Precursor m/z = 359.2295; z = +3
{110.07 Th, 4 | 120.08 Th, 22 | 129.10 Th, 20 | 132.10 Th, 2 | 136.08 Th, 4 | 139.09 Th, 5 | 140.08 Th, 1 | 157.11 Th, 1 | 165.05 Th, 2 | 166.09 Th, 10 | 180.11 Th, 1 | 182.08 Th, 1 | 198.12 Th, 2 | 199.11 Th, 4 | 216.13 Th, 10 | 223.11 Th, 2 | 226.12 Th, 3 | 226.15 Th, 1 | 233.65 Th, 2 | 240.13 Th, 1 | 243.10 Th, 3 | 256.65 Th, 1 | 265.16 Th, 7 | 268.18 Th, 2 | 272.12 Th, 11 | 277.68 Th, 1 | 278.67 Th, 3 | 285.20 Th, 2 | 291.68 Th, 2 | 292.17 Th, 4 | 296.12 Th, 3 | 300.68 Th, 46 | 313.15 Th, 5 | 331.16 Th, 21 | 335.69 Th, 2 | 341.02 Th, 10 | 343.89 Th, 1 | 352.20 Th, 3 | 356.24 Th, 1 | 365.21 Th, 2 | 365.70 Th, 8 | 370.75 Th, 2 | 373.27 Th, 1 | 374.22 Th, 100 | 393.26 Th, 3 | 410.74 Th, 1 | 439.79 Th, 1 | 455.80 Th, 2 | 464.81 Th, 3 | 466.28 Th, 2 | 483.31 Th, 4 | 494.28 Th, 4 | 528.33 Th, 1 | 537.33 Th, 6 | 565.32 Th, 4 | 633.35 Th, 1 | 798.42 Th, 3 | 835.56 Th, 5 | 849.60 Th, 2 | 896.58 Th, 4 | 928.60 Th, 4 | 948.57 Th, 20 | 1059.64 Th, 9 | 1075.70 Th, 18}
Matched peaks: [(166.09, "y1"), (223.11, "y2"), (285.20, "b2"), (356.24, "b3"), (370.75, "b6++"), (455.80, "b8++"), (268.18, "b2-NH3"), (835.56, "b7-H2O"), (120.08, "immonium F")]
Potential peptides: {"RKAKQKLGF": 0.90}
Mods: none | Elemental formula: C49H86N16O11 | Mass error: +0.4 ppm | Intensity explained: 11% | Bonds covered: 5 of 8 | Species: Homo sapiens

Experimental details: The specimen is from Homo sapiens. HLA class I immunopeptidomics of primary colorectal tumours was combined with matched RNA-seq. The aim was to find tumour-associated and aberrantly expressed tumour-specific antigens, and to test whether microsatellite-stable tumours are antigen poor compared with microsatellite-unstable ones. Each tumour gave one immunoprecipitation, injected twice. Recorded for this sample: material: primary tumor tissue (colon); clinical group: colorectal adenocarcinoma; extract: HLA class I peptides (W6/32 immunoprecipitation). No enzymatic digestion preceded the measurement of these peptides. Instrument | Orbitrap Ascend.